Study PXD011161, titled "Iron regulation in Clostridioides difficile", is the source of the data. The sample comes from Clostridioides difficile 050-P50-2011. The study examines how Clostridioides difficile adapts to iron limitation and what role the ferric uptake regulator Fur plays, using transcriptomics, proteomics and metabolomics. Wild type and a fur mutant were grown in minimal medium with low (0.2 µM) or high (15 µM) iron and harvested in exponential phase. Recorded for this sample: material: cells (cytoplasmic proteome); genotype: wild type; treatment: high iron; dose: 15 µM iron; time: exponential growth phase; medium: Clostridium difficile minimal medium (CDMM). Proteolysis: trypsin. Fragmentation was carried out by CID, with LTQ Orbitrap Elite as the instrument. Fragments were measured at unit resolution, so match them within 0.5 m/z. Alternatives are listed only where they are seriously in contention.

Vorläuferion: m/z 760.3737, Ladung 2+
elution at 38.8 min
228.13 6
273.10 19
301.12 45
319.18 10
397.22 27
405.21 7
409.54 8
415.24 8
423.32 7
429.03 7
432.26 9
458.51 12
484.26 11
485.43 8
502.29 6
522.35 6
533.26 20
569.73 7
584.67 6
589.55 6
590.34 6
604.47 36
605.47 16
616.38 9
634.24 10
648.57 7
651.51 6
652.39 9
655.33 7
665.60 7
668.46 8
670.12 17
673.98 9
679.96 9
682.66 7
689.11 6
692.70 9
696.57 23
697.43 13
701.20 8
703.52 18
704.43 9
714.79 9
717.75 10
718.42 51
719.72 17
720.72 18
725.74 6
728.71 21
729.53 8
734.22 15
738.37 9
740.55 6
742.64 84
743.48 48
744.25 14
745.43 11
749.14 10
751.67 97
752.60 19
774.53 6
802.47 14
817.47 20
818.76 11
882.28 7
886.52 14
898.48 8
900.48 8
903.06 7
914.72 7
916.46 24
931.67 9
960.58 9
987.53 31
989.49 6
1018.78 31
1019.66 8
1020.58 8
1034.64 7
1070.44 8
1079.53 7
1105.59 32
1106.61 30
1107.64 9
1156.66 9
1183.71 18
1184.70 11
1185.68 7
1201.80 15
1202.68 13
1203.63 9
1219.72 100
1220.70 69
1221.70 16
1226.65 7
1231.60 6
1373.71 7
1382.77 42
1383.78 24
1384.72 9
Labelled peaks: 273.10: a2; 301.12: b2; 319.18: y3; 397.22: b3-H2O; 415.24: b3; 432.26: y4; 484.26: b4-H2O; 502.29: b4; 533.26: y5; 589.55: b5; 604.47: y6; 605.47: y6 iso1; 701.20: b6-NH3; 703.52: y7; 704.43: y7 iso1; 718.42: b6; 751.67: prec-H2O(2+); 802.47: y8; 817.47: b7; 898.48: b8-H2O; 916.46: b8; 931.67: y9; 987.53: b9; 1018.78: y10; 1019.66: y10 iso1; 1070.44: b10-H2O; 1105.59: y11; 1183.71: b11-H2O; 1201.80: b11; 1202.68: b11 iso1; 1219.72: y12; 1220.70: y12 iso1; 1373.71: b13; 1382.77: y13; 1383.78: y13 iso1
Proposed peptide: HYNSSEVVATIGDK
Posterior probability: 0.99
Molecular formula: C65H102N18O24; Calculated monoisotopic mass: 1518.7314 Da; Intensity explained: 54%; Measured neutral mass: 1518.733 Da; Residues whose order the peaks leave open: G12-D13